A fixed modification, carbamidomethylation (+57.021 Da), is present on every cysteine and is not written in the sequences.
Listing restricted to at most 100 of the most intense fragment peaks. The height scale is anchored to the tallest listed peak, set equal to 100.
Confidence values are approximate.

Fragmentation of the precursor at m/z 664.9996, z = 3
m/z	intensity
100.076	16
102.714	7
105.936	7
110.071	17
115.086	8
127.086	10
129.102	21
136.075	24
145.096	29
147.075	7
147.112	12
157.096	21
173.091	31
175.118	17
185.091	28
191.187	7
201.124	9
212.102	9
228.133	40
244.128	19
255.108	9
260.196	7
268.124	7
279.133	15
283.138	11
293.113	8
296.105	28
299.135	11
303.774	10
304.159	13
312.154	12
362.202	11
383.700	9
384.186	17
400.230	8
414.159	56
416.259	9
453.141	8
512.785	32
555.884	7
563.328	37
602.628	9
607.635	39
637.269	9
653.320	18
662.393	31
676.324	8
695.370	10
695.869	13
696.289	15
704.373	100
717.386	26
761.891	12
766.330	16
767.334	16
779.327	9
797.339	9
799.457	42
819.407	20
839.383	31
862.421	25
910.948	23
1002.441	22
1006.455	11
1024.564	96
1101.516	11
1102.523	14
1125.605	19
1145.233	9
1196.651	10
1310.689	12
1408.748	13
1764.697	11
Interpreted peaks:
- y1, 175.12
- y3, 416.26
- y4, 563.33
- y5, 662.39
- y6, 799.46
- y6^2, 400.23
- y8, 1024.56
- y8^2, 512.79
- y9, 1125.61
- y10, 1196.65
- y11, 1310.69
- y12^2, 704.37
- y13^2, 761.89
- y15^2, 862.42
- y16^2, 910.95
- y16^3, 607.64
- b2, 173.09
- b8, 797.34
- y12-18^2, 695.37
- y12-17^2, 695.87
- b8-18, 779.33
- a2, 145.10
- internal PS-28, 157.10
- internal PS, 185.09
- internal PN, 212.10
- internal PNA, 283.14
- internal PSN, 299.14
- internal PNAT, 384.19
- internal PSND, 414.16
- imm. H, 110.07
Sequence: ATPSNDPNATPQHVFLQR (99%)
Mods: none
Theoretical neutral mass: 1991.9813 Da
Precursor mass error: -2.2 ppm
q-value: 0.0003
Observed mass: 1991.977 Da
Residues whose order the peaks leave open: A1-T2, S4-N5, P11-Q12, L16-Q17
Further peaks fit a co-eluting peptide: INVYYNEATGGK, charge 2, m/z 664.83; its peaks: y1 147.11, b2 228.13, y4 362.20, y7 676.32, y8 839.38, y9 1002.44, y10 1101.52

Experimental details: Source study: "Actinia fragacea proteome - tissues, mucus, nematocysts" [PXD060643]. The sample analysed here came from Actinia fragacea. Proteins were subjected to digestion with trypsin. Which instrument? Q Exactive HF.